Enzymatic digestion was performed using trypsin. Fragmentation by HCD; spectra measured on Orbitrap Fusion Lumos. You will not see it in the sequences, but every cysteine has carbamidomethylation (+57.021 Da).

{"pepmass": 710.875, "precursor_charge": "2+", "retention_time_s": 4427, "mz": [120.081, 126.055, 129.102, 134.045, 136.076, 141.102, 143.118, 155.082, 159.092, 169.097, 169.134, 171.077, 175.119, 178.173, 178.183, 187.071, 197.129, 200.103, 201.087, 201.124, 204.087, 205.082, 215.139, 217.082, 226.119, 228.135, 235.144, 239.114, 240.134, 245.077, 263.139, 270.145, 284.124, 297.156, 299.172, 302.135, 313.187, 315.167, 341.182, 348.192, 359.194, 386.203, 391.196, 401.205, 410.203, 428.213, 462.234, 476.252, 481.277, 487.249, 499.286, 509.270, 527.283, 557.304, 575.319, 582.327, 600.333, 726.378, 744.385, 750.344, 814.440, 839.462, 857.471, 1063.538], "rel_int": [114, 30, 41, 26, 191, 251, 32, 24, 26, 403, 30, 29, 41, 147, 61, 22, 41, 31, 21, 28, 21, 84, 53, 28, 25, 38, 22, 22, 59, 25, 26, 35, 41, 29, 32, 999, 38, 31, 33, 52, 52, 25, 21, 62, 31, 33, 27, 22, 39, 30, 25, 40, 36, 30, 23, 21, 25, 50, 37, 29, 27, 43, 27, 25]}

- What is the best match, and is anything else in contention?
  GSITSVQAIYVPAD
Chance of being right: 99%

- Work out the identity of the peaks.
  y3 302.135 | PA internal 169.097 | PA-CO internal 141.102 | imm. Y 136.076 | y2 205.082 | y4 401.205 | b3-H2O 240.134 | IT internal 215.139 | AIY internal 348.192 | b4 359.194 | b8-H2O 726.378 | b9-H2O 839.462 | y3-H2O 284.124 | VP internal 197.129 | VQ internal 228.135 | QAI internal 313.187 | b8 744.385 | b6-H2O 527.283 | b5-H2O 428.213 | b4-H2O 341.182 | VQA internal 299.172 | SVQ internal 315.167 | QA internal 200.103 | VP-CO internal 169.134 | SVQ-H2O internal 297.156 | SI internal 201.124 | b9 857.471 | y1 134.045 | YV internal 263.139 | SVQA internal 386.203 | YV-CO internal 235.144 | y2-H2O 187.071 | QAIY internal 476.252

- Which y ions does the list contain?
  y1, y2, y3 and y4.

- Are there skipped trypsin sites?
  None present.

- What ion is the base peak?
  m/z 302.135 is y3: the last 3 residues (PAD), charge 1+.

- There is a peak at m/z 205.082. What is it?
  At m/z 205.082 the ion is y2, which denotes the last 2 residues (AD), charge 1+.